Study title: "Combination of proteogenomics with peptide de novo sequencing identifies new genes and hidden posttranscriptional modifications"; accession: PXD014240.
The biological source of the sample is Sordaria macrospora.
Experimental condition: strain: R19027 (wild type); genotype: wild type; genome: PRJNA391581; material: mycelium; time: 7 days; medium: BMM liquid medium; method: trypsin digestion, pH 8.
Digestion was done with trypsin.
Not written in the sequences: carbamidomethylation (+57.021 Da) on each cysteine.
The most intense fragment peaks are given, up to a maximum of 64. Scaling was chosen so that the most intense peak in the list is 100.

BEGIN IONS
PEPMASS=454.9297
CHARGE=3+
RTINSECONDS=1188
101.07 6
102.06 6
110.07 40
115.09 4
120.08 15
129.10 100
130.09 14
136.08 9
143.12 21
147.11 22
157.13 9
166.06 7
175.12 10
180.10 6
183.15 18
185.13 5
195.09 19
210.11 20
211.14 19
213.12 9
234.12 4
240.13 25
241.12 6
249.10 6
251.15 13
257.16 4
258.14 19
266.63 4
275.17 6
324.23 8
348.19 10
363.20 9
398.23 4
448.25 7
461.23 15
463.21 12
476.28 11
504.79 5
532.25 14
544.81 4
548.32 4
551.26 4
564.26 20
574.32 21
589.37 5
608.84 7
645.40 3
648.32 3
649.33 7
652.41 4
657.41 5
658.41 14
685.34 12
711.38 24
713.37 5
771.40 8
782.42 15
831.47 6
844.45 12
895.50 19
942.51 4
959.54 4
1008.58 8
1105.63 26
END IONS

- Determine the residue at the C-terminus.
  Lysine (K).

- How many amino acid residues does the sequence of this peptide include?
  It has 12 residues.

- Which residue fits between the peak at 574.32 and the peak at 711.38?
  The two peaks differ by 137.06; this matches histidine (H), residue mass 137.06.

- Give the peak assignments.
  y1 +K = 147.11, y2 +Q = 275.17, y4 +GE = 461.23, y5 +L = 574.32, y6 +H = 711.38, y7 +A = 782.42, y8 +L = 895.50, y8 2+ = 448.25, y9 +L = 1008.58, y9 2+ = 504.79, y10 +P = 1105.63, b2 +KE = 258.14, b6 = 652.41, b10 2+ = 544.81, b11 2+ +Q = 608.84, y1-H2O = 129.10, y1-NH3 = 130.09, y2-H2O = 257.16, b2-H2O = 240.13, b2-NH3 = 241.12, internal PLL = 324.23, imm Q = 101.07, imm E = 102.06, imm H = 110.07

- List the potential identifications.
  KEPLLAHLGEQK, 0.99